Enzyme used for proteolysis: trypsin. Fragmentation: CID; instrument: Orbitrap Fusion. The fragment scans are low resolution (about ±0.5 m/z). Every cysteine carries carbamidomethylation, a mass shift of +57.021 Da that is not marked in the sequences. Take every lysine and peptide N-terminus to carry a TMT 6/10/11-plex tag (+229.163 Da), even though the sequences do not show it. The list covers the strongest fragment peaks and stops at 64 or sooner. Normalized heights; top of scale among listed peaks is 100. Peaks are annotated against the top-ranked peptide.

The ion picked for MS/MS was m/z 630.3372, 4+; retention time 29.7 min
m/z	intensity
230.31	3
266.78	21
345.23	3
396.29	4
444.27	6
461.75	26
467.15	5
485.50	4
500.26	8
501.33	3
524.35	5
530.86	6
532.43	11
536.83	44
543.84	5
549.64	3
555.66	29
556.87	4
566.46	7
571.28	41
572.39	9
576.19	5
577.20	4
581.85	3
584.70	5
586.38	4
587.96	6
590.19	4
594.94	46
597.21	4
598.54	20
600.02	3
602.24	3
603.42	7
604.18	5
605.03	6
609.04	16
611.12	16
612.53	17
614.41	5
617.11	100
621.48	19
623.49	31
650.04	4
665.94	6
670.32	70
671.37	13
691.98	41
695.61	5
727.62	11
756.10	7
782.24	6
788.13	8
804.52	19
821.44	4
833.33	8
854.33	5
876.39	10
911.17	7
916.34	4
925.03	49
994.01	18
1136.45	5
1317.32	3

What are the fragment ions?
266.78 = y_2^2, 461.75 = y_13^3, 500.26 = b_4, 501.33 = b_4+i, 532.43 = y_2, 536.83 = y_16^3, 555.66 = y_17^3, 566.46 = y_10^2, 571.28 = b_5, 572.39 = b_5+i, 594.94 = y_11^2, 611.12 = y_19-H2O^3, 617.11 = y_19^3, 623.49 = y_12^2, 665.94 = b_14^2, 670.32 = b_6, 671.37 = b_6+i, 691.98 = y_13^2, 727.62 = y_14^2, 756.10 = y_15^2, 804.52 = y_16^2, 854.33 = b_8, 876.39 = y_18^2, 925.03 = y_19^2, 994.01 = b_23^2, 1136.45 = b_12

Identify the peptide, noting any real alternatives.
1. GAAAAVPSGPGAHGGGGGGGAQDKR [near certain, 99%]

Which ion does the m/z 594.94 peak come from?
m/z 594.94: y_11^2, the last 11 residues (GGGGGGAQDKR), charge 2+.

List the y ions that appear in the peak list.
y2, y10, y11, y12, y13, y14, y15, y16, y17, y18 and y19.

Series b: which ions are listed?
b4, b5, b6, b8, b12, b14 and b23.

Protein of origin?
BTB/POZ domain-containing protein KCTD8 (KCTD8, Q6ZWB6), residues 181 to 205.